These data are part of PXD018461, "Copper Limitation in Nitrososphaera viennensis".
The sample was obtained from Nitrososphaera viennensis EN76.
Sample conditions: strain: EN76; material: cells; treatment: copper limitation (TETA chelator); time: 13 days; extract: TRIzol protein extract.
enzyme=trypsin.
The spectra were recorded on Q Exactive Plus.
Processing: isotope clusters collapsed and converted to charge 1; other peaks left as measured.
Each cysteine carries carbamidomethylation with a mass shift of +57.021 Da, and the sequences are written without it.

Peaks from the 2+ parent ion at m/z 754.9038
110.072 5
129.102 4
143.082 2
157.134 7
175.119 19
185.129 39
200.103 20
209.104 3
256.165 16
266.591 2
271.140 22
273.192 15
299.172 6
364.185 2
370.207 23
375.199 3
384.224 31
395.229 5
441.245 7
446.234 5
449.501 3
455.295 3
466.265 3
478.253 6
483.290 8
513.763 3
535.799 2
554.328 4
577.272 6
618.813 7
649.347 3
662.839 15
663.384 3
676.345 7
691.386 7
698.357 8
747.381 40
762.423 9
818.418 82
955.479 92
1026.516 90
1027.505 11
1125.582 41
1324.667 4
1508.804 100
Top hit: IAAQVAHAAVMAAER
Est. probability: 0.99
Chemical formula: C64H109N21O19S; Calculated mass: 1507.7929 Da; Precursor mass error: +0.1 ppm; Share of listed intensity explained: 92%; Protein: Peptidyl-tRNA hydrolase (pth, A0A060HLR3); Position in protein: 23-37
Peak identities:
175.119 y1
375.199 y3
446.234 y4
577.272 y5
676.345 y6
747.381 y7
818.418 y8
955.479 y9
1026.516 y10
513.763 y10^2
1125.582 y11
1324.667 y13
662.839 y13^2
698.357 y14^2
185.129 b2
256.165 b3
384.224 b4
483.290 b5
554.328 b6
691.386 b7
762.423 b8
618.813 y12-17^2
466.265 b5-17
157.134 a2
455.295 a5
1508.804 p
143.082 int(AA)
200.103 int(AQ)
209.104 int(AH)
271.140 int(AAQ)
299.172 int(AQV)
370.207 int(AAQV)
110.072 imm(H)